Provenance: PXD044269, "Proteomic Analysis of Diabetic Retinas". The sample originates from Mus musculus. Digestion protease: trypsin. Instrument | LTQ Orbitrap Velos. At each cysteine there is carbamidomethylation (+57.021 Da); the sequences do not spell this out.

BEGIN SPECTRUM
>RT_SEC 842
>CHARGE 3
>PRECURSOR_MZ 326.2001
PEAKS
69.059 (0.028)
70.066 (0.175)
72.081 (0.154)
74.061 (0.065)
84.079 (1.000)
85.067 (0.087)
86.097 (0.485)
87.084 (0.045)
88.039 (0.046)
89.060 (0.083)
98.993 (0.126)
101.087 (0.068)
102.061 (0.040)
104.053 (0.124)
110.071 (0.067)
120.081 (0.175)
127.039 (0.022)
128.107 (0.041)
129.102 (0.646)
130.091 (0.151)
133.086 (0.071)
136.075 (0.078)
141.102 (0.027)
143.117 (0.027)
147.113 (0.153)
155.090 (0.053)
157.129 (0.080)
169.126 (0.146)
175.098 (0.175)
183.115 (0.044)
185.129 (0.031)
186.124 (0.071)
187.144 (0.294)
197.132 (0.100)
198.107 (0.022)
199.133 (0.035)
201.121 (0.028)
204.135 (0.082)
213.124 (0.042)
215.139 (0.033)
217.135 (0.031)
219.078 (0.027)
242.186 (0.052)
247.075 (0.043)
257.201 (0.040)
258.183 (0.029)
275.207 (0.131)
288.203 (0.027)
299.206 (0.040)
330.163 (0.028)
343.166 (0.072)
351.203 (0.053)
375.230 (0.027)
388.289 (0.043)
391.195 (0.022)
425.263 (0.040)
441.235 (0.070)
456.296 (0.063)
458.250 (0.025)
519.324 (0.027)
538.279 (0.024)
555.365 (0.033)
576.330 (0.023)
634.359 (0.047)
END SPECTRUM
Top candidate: KTLDMIKK
Certainty: 99%
PTMs: none
Elemental formula: C43H81N11O12S
Calculated mass: 975.5787 Da
Mass error: -0.2 ppm
Intensity explained: 31%
Protein: Endoplasmin (Hsp90b1, P08113)
Position in protein: 467-474
Order taken from the database: K1-L3
Matched peaks:
y1 +K 147.113
y1^2 74.061
y2 +K 275.207
y3 +I 388.289
y4 +M 519.324
y5 +D 634.359
y1-H2O 129.102
y2-NH3 258.183
b2-NH3 213.124
b4-NH3 441.235
immonium L/I 86.097
immonium D 88.039
immonium M 104.053